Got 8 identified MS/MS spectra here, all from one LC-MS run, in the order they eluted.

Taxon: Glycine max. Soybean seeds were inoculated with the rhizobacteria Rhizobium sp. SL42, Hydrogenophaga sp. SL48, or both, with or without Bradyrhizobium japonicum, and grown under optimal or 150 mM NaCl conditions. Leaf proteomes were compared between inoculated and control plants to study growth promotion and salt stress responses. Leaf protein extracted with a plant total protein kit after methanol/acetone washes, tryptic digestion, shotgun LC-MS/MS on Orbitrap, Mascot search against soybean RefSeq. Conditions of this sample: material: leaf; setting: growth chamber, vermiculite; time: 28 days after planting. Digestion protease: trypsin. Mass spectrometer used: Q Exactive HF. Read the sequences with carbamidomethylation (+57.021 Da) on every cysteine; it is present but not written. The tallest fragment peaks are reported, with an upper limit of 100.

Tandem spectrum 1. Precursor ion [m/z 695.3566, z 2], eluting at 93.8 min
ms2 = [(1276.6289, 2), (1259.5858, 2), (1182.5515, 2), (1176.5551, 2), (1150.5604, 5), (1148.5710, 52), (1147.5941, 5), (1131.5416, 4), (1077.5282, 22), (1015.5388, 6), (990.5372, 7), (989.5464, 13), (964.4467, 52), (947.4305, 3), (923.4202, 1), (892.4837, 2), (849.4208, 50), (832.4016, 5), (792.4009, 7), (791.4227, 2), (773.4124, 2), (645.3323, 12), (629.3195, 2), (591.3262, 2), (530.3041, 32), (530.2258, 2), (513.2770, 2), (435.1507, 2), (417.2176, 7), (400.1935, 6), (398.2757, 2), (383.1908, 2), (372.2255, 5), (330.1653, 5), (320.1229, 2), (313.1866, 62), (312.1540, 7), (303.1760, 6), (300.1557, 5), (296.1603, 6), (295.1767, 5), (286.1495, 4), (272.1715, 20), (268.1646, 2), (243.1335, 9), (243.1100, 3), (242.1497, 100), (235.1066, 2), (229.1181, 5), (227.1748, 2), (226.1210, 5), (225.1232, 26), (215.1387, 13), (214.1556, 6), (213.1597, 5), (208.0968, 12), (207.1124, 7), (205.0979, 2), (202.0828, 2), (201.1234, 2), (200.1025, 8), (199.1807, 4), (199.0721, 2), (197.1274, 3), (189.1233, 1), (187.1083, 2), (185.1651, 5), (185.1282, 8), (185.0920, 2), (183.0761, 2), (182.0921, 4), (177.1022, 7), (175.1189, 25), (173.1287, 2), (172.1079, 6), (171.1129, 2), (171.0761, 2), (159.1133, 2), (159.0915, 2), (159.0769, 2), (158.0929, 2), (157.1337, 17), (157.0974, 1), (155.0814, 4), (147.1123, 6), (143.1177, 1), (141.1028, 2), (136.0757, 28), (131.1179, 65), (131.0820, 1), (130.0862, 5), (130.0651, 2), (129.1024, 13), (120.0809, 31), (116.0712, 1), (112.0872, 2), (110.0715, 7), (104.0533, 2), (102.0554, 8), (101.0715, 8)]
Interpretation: LQAIDGFDLNQR
ID confidence: confident
Modified residues: none | Calculated monoisotopic mass: 1388.7048 Da | Bond coverage: 11 of 11 | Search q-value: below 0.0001 | Residues whose order the peaks leave open: none
Ion assignments: 175.1189 [y1] | 303.1760 [y2] | 417.2176 [y3] | 530.3041 [y4] | 645.3323 [y5] | 792.4009 [y6] | 849.4208 [y7] | 964.4467 [y8] | 1077.5282 [y9] | 1148.5710 [y10] | 1276.6289 [y11] | 242.1497 [b2] | 313.1866 [b3] | 158.0929 [y1-NH3] | 286.1495 [y2-NH3] | 400.1935 [y3-NH3] | 513.2770 [y4-NH3] | 832.4016 [y7-NH3] | 1131.5416 [y10-NH3] | 225.1232 [b2-NH3] | 295.1767 [b3-H2O] | 296.1603 [b3-NH3] | 214.1556 [a2] | 157.1337 [internal AI-CO] | 172.1079 [internal QA-CO] | 177.1022 [internal GF-CO] | 185.1282 [internal AI] | 200.1025 [internal QA] | 201.1234 [internal ID-CO] | 205.0979 [internal GF] | 229.1181 [internal ID] | 243.1100 [internal NQ] | 300.1557 [internal AID] | 320.1229 [internal DGF] | 435.1507 [internal DGFD] | 101.0715 [Imm-Q] | 112.0872 [Imm-R-NH3] | 120.0809 [Imm-F]

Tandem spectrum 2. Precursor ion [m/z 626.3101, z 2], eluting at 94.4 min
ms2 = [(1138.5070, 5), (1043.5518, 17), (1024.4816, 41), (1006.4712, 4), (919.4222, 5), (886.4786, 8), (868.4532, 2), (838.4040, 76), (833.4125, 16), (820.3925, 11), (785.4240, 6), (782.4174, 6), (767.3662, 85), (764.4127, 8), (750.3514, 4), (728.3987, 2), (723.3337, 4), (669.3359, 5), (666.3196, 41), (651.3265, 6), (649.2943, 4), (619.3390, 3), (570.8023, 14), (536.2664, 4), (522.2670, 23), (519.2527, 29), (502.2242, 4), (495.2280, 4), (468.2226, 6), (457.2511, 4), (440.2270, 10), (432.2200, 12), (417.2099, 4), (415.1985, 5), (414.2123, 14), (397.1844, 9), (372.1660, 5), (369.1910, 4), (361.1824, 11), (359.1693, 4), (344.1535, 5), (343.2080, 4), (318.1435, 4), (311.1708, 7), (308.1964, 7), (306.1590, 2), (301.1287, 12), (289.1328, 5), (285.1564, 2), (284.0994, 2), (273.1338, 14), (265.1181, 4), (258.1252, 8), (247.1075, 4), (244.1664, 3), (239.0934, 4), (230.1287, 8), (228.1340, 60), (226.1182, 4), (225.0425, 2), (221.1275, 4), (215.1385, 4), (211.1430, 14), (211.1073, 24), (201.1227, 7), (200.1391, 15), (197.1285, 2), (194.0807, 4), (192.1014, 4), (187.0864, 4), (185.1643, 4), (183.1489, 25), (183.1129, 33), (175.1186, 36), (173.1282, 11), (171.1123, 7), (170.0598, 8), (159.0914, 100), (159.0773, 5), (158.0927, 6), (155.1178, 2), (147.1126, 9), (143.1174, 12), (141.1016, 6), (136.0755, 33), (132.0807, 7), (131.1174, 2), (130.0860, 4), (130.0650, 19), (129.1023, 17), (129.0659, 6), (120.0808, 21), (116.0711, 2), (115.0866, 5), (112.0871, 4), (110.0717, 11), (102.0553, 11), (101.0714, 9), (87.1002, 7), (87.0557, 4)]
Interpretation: LNWATFSAGER
ID confidence: confident
Modified residues: none | Calculated monoisotopic mass: 1250.6044 Da | Bond coverage: 8 of 10 | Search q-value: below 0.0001 | Residues whose order the peaks leave open: L1-N2, G9-E10
Ion assignments: 175.1186 [y1] | 361.1824 [y3] | 432.2200 [y4] | 519.2527 [y5] | 666.3196 [y6] | 767.3662 [y7] | 838.4040 [y8] | 1024.4816 [y9] | 228.1340 [b2] | 414.2123 [b3] | 820.3925 [b7] | 158.0927 [y1-NH3] | 344.1535 [y3-NH3] | 502.2242 [y5-NH3] | 649.2943 [y6-NH3] | 1006.4712 [y9-H2O] | 211.1073 [b2-NH3] | 397.1844 [b3-NH3] | 468.2226 [b4-NH3] | 200.1391 [a2] | 101.0714 [internal AG-CO] | 129.0659 [internal AG] | 159.0773 [internal SA] | 230.1287 [internal WA-CO] | 258.1252 [internal WA] | 273.1338 [internal NW-CO] | 301.1287 [internal NW] | 359.1693 [internal WAT] | 372.1660 [internal NWA] | 87.0557 [Imm-N] | 102.0553 [Imm-E] | 112.0871 [Imm-R-NH3] | 120.0808 [Imm-F] | 159.0914 [Imm-W]

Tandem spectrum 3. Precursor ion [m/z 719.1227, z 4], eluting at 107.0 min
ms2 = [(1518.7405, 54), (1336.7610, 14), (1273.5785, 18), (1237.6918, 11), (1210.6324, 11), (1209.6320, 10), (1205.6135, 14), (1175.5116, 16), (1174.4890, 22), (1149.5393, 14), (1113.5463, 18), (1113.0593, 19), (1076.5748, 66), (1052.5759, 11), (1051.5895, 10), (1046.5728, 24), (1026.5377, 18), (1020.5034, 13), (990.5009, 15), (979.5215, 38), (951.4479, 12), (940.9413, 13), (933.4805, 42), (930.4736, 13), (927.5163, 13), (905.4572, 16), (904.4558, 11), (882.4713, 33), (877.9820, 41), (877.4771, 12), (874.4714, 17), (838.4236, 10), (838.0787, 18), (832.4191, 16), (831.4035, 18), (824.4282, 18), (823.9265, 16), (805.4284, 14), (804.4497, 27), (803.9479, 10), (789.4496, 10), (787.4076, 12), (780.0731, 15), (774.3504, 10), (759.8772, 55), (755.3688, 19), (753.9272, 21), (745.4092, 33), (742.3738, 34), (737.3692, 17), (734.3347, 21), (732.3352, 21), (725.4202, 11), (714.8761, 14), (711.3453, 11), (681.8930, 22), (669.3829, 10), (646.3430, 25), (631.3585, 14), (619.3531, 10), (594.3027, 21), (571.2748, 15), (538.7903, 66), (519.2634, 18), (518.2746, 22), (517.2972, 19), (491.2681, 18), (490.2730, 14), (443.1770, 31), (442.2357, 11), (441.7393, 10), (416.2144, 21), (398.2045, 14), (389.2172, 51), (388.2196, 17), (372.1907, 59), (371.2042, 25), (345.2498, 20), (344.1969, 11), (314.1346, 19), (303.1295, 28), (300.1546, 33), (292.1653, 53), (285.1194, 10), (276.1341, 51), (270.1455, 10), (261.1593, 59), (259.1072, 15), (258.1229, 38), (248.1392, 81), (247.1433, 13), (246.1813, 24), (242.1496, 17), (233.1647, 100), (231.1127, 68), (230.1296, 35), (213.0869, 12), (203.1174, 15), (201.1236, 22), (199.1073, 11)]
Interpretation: QFLFISSAGIYKPTDEPPHVEGDVVK
ID confidence: confident
Modified residues: none | Calculated monoisotopic mass: 2872.4647 Da | Bond coverage: 18 of 25 | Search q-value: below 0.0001 | Residues whose order the peaks leave open: Q1-F2, S6-A8, G9-I10, T14-D15, G22-D23, V25-K26
Ion assignments: 246.1813 [y2] | 345.2498 [y3] | 517.2972 [y5] | 646.3430 [y6] | 745.4092 [y7] | 882.4713 [y8] | 441.7393 [y8(2+)] | 979.5215 [y9] | 1076.5748 [y10] | 538.7903 [y10(2+)] | 1205.6135 [y11] | 711.3453 [y13(2+)] | 1518.7405 [y14] | 759.8772 [y14(2+)] | 823.9265 [y15(2+)] | 905.4572 [y16(2+)] | 990.5009 [y18(2+)] | 1113.0593 [y21(2+)] | 742.3738 [y21(3+)] | 780.0731 [y22(3+)] | 276.1341 [b2] | 389.2172 [b3] | 594.3027 [y11-H2O(2+)] | 258.1229 [b2-H2O] | 259.1072 [b2-NH3] | 371.2042 [b3-H2O] | 372.1907 [b3-NH3] | 518.2746 [b4-H2O] | 519.2634 [b4-NH3] | 631.3585 [b5-H2O] | 805.4284 [b7-H2O] | 933.4805 [b9-H2O] | 1046.5728 [b10-H2O] | 1209.6320 [b11-H2O] | 1210.6324 [b11-NH3] | 248.1392 [a2] | 714.8761 [parent-NH3(4+)] | 199.1073 [internal PT] | 201.1236 [internal IS] | 233.1647 [internal FL-CO] | 242.1496 [internal AGI] | 261.1593 [internal FL] | 292.1653 [internal YK] | 303.1295 [internal SSAG] | 314.1346 [internal PTD] | 443.1770 [internal PTDE] | 824.4282 [y15(2+) isotope]

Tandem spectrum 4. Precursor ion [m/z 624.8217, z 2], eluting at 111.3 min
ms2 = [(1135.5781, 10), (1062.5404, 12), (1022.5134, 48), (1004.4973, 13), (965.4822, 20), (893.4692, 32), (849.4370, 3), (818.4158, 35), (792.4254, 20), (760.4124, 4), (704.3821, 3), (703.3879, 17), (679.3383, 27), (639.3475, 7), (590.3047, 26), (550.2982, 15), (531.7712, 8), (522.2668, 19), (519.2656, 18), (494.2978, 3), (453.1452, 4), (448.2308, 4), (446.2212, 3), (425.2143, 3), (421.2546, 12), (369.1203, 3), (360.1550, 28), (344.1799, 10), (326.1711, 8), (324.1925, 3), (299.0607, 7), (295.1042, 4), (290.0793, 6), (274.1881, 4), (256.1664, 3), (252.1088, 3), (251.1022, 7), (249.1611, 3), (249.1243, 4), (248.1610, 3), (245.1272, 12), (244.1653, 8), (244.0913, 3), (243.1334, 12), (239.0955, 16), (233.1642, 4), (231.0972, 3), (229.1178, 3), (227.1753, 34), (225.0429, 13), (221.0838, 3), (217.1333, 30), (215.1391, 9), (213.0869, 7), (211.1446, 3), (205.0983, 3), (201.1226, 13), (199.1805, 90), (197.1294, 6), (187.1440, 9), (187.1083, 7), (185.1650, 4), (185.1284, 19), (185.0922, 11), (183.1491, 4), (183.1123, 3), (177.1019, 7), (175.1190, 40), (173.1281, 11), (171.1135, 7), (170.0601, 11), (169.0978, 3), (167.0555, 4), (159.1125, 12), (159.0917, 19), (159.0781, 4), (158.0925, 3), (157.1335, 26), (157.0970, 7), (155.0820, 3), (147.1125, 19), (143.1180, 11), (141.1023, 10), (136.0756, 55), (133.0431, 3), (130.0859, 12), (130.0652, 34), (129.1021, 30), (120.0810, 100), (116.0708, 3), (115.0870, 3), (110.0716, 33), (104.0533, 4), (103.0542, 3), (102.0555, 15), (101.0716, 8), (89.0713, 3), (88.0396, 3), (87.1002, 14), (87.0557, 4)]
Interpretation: VSPFDLAASWR
ID confidence: confident
Modified residues: none | Calculated monoisotopic mass: 1247.6299 Da | Bond coverage: 8 of 10 | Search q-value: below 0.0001 | Residues whose order the peaks leave open: V1-S2, S9-W10
Ion assignments: 175.1190 [y1] | 448.2308 [y3] | 519.2656 [y4] | 590.3047 [y5] | 703.3879 [y6] | 818.4158 [y7] | 965.4822 [y8] | 1062.5404 [y9] | 531.7712 [y9(2+)] | 187.1083 [b2] | 158.0925 [y1-NH3] | 169.0978 [b2-H2O] | 159.1125 [a2] | 256.1664 [a3] | 360.1550 [internal PFD] | 88.0396 [Imm-D] | 120.0810 [Imm-F] | 159.0917 [Imm-W]
Likely co-fragmented peptide: LLETLEEFVR, 2+, precursor 624.85. Ions: 227.1753 [b2] | 274.1881 [y2] | 421.2546 [y3] | 550.2982 [y4] | 679.3383 [y5] | 792.4254 [y6] | 893.4692 [y7] | 1022.5134 [y8]

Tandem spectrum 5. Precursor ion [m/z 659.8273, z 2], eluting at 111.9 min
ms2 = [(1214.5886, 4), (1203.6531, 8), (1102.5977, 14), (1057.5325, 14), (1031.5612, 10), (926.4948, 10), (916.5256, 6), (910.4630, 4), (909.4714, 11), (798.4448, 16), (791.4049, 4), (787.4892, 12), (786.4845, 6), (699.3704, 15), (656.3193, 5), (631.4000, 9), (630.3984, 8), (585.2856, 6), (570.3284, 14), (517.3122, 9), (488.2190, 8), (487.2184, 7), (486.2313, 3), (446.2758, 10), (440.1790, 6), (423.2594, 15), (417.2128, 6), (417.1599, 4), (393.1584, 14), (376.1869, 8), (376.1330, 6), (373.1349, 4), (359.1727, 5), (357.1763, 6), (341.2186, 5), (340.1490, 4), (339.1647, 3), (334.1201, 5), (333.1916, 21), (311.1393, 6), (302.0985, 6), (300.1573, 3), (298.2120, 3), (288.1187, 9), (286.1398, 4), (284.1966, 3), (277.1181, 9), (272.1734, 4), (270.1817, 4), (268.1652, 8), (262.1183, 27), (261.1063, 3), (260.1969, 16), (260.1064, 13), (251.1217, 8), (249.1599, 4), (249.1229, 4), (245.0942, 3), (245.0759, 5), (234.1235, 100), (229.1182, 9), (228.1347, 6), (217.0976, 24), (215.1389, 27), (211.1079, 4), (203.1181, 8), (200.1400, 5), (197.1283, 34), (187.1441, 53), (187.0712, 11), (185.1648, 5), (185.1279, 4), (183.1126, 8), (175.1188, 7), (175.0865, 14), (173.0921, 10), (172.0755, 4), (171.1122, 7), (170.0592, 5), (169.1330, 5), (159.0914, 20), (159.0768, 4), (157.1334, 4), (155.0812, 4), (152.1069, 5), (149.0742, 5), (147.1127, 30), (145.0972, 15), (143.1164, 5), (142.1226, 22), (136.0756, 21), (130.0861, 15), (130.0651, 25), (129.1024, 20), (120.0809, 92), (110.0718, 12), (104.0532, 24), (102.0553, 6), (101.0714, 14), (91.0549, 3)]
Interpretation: NFMQVEFYLK
ID confidence: confident
Modified residues: none | Calculated monoisotopic mass: 1317.6427 Da | Bond coverage: 8 of 9 | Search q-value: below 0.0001 | Residues whose order the peaks leave open: N1-F2
Ion assignments: 147.1127 [y1] | 260.1969 [y2] | 423.2594 [y3] | 570.3284 [y4] | 699.3704 [y5] | 798.4448 [y6] | 926.4948 [y7] | 1057.5325 [y8] | 262.1183 [b2] | 393.1584 [b3] | 129.1024 [y1-H2O] | 130.0861 [y1-NH3] | 909.4714 [y7-NH3] | 245.0942 [b2-NH3] | 376.1330 [b3-NH3] | 234.1235 [a2] | 339.1647 [internal QVE-H2O] | 357.1763 [internal QVE] | 359.1727 [internal MQV] | 376.1869 [internal VEF] | 440.1790 [internal EFY] | 488.2190 [internal MQVE] | 101.0714 [Imm-Q] | 102.0553 [Imm-E] | 104.0532 [Imm-M] | 120.0809 [Imm-F] | 136.0756 [Imm-Y]
Likely co-fragmented peptide: ITADEGVLALWK, 2+, precursor 658.37. Ions: 215.1389 [b2] | 333.1916 [y2] | 446.2758 [y3] | 517.3122 [y4] | 630.3984 [y5] | 786.4845 [y7]

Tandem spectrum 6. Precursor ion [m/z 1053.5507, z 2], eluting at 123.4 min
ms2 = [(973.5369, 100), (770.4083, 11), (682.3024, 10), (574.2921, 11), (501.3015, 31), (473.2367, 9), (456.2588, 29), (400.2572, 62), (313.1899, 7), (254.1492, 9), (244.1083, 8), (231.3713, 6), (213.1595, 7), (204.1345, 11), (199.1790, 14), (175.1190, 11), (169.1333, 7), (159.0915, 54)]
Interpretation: VIWGFGDGSTIPVFETPVGK
ID confidence: probable
Modified residues: none | Calculated monoisotopic mass: 2105.0833 Da | Bond coverage: 6 of 19 | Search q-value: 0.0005 | Residues whose order the peaks leave open: V1-I2, W3-G4, F5-I11, P12-E15, P17-V18, G19-K20
Ion assignments: 204.1345 [y2] | 400.2572 [y4] | 501.3015 [y5] | 973.5369 [y9] | 213.1595 [b2] | 456.2588 [b4] | 244.1083 [internal WG] | 254.1492 [internal PVG] | 473.2367 [internal PVFE] | 159.0915 [Imm-W]

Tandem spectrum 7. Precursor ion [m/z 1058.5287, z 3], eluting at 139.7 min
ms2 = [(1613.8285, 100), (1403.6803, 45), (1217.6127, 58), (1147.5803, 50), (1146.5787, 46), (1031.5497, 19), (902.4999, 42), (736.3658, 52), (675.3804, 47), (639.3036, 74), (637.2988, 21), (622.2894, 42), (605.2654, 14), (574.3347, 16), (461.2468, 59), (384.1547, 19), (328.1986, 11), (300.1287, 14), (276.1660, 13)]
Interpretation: QGNPLEPGVGYYVWPLWADEGGLTLGQTR
ID confidence: probable
Modified residues: none | Calculated monoisotopic mass: 3172.5618 Da | Bond coverage: 13 of 28 | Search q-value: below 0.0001 | Residues whose order the peaks leave open: Q1-N3, P4-E6, G8-W14, P15-L16, G21-L23, G26-Q27, T28-R29
Ion assignments: 276.1660 [y2] | 461.2468 [y4] | 574.3347 [y5] | 675.3804 [y6] | 902.4999 [y9] | 1031.5497 [y10] | 1146.5787 [y11] | 1217.6127 [y12] | 1403.6803 [y13] | 1613.8285 [y15] | 300.1287 [b3] | 639.3036 [b6] | 736.3658 [b7] | 622.2894 [b6-NH3] | 384.1547 [internal GYY] | 637.2988 [internal PGVGYY] | 1147.5803 [y11 isotope]

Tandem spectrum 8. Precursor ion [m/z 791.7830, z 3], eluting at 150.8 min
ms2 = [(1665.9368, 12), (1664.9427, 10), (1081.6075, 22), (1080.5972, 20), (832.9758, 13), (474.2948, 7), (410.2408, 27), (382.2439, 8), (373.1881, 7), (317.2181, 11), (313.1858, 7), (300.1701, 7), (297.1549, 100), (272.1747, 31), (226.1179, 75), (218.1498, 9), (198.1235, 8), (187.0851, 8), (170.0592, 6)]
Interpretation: LWPQAIPQFLVGHLDLLDVAK
ID confidence: probable
Modified residues: none | Calculated monoisotopic mass: 2372.3256 Da | Bond coverage: 5 of 20 | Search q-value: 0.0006 | Residues whose order the peaks leave open: L1-W2, P3-I6, P7-V11, G12-D18, A20-K21
Ion assignments: 218.1498 [y2] | 317.2181 [y3] | 1080.5972 [y10] | 1664.9427 [y15] | 832.9758 [y15(2+)] | 300.1701 [b2] | 272.1747 [a2] | 297.1549 [internal PQA] | 313.1858 [internal QAI] | 373.1881 [internal PQF] | 410.2408 [internal PQAI] | 1081.6075 [y10 isotope] | 1665.9368 [y15 isotope]